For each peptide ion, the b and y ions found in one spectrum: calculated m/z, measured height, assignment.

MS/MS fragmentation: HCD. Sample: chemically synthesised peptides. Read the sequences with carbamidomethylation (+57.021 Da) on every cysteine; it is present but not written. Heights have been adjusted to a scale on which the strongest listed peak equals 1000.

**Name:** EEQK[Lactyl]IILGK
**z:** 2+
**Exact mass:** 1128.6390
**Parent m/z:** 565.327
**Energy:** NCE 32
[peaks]
147.113|412 y1
204.134|1000 y2
259.092|80 b2
272.197|15 y5++
317.218|670 y3
372.255|46 y6++
430.302|497 y4
436.284|32 y7++
543.386|322 y5
587.267|61 b4
700.351|54 b5
743.503|235 y6
871.561|121 y7
1000.604|16 y8
//

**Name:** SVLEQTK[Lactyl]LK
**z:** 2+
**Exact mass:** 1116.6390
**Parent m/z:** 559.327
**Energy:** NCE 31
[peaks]
147.113|169 y1
187.108|589 b2
260.197|55 y2
300.192|87 b3
345.213|24 y5++
429.234|30 b4
460.313|73 y3
466.277|29 y7++
515.811|13 y8++
557.293|1000 b5
561.361|186 y4
689.419|294 y5
818.462|384 y6
931.546|530 y7
971.541|2 b8
//

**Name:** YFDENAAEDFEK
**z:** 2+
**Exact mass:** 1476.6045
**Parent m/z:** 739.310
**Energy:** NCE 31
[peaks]
147.113|283 y1
276.155|155 y2
311.139|358 b2
423.224|365 y3
426.166|365 b3
538.251|403 y4
555.209|37 b4
584.244|15 y10++
657.778|10 y11++
667.293|291 y5
669.251|12 b5
738.330|619 y6
809.368|404 y7
923.411|312 y8
1052.453|379 y9
1055.395|1 b9
1167.480|1000 y10
1314.548|151 y11
1331.506|5 b11
//

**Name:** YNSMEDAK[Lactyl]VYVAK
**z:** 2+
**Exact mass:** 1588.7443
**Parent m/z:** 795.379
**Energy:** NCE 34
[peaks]
147.113|482 y1
218.150|594 y2
278.114|1000 b2
317.218|360 y3
365.146|483 b3
480.282|760 y4
579.350|366 y5
779.466|293 y6
850.503|317 y7
965.530|410 y8
1094.573|514 y9
1225.613|275 y10
1312.645|360 y11
//

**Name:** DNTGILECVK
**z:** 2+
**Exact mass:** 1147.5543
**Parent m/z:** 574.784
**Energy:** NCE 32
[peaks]
147.113|517 y1
230.077|460 b2
246.181|103 y2
324.673|34 y5++
331.125|74 b3
388.146|101 b4
406.212|200 y3
501.230|86 b5
517.271|20 y9++
535.254|398 y4
648.339|1000 y5
761.423|161 y6
818.444|410 y7
919.492|260 y8
//

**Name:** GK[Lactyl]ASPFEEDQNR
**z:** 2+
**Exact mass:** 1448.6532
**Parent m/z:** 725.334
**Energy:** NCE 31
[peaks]
175.119|692 y1
258.145|1000 b2
289.162|31 y2
329.182|677 b3
416.214|112 b4
417.220|279 y3
513.267|12 b5
517.731|104 y8++
532.247|131 y4
561.247|84 y9++
789.378|48 b7
790.333|95 y6
937.401|66 y7
1034.454|841 y8
1121.486|478 y9
1192.523|406 y10
//

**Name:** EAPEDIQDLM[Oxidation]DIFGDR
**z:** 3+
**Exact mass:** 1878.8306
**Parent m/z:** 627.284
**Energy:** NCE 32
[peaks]
175.119|381 y1
201.087|19 b2
247.622|99 y4++
290.146|107 y2
298.140|56 b3
347.167|418 y3
427.182|30 b4
435.195|241 y7++
494.236|1000 y4
542.209|152 b5
607.320|408 y5
655.293|106 b6
722.347|641 y6
869.382|352 y7
898.379|49 b8
982.466|94 y8
1097.493|99 y9
//

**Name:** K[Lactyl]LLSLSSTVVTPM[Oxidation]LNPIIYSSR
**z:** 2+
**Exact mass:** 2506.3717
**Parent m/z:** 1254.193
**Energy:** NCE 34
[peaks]
175.119|408 y1
314.207|695 b2
427.292|168 b3
514.324|1000 b4
601.356|143 b11++
627.408|373 b5
714.440|138 b6
//